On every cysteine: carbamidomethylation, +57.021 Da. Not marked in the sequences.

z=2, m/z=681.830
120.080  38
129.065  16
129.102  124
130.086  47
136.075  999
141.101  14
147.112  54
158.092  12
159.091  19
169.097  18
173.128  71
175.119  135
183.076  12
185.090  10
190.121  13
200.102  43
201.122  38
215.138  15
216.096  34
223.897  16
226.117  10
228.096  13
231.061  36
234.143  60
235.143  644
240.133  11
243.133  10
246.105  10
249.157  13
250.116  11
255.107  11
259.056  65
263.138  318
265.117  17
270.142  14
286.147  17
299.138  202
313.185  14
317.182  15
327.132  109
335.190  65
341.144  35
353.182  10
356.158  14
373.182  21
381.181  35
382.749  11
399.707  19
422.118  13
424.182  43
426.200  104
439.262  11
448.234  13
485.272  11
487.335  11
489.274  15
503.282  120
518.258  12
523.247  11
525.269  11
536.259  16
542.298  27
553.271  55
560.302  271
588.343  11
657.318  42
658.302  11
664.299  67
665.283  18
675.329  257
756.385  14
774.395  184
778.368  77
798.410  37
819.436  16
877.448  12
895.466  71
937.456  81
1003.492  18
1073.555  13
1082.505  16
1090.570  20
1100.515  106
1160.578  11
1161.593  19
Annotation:
mz,ion
147.112,y1 +K
234.143,y2 +S
335.190,y3 +T
503.282,y5 +PA
560.302,y6 +G
675.329,y7 +N[+0.9840]
774.395,y8 +V
937.456,y9 +Y
1100.515,y10 +Y
263.138,b2 +YV
426.200,b3 +Y
129.102,y1-H2O
130.086,y1-NH3
317.182,y3-H2O
485.272,y5-H2O
657.318,y7-H2O
658.302,y7-NH3
756.385,y8-H2O
1082.505,y10-H2O
235.143,a2
141.101,int. PA-CO
169.097,int. PA
226.117,int. GPA
270.142,int. PAT
299.138,int. YY-CO
327.132,int. YY
341.144,int. N[+0.9840]GPA
525.269,int. VYYV
136.075,imm(Y)
Best match: YVYYVN[+0.9840]GPATSK - confident, 99%
Formula: C64H91N13O20; Intensity explained: 74%; Bond coverage: 9 of 11; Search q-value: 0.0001; Protein: Dihydroxyacetone phosphate acyltransferase (Gnpat, P98192); Residues: 648-659; Species: Mus musculus

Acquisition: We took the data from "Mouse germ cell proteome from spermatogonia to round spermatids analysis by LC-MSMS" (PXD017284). The sample originates from Mus musculus. Recorded for this sample: material: male germ cells; fraction: fraction 2. Protease: trypsin. Instrument: Q Exactive HF, HCD.